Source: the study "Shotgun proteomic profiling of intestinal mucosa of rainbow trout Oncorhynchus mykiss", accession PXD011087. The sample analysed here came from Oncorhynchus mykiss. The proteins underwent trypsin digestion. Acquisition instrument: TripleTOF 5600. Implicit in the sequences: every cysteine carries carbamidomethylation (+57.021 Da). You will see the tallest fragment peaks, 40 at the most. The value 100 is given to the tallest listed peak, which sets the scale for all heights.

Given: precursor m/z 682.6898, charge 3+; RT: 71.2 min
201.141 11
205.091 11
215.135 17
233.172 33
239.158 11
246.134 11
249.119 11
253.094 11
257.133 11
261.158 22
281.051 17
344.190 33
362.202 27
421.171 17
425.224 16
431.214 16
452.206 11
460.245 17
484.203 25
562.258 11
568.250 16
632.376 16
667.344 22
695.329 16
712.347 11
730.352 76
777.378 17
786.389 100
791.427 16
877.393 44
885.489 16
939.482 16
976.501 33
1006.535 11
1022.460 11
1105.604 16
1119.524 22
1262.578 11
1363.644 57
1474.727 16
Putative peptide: IFTLPPQCLVFPAHDYK
Certainty: probable, 90%
Other candidates: -
Elemental formula: C98H144N22O24S; Calculated mass: 2045.0445 Da; Precursor mass error: +1.5 ppm; Cleavages seen: 7 of 16; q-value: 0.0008; Measured neutral mass: 2045.048 Da; Order taken from the database: I1-F2, P6-L9, V10-F11, P12-A13, H14-K17
Peaks accounted for:
| m/z | ion |
|---|---|
| 562.258 | y(4) |
| 730.352 | y(6) |
| 976.501 | y(8) |
| 1474.727 | y(12) |
| 786.389 | y(13)++ |
| 261.158 | b(2) |
| 362.202 | b(3) |
| 712.347 | y(6)-H2O |
| 777.378 | y(13)-H2O++ |
| 344.190 | b(3)-H2O |
| 939.482 | b(8)-H2O |
| 253.094 | internal-HD |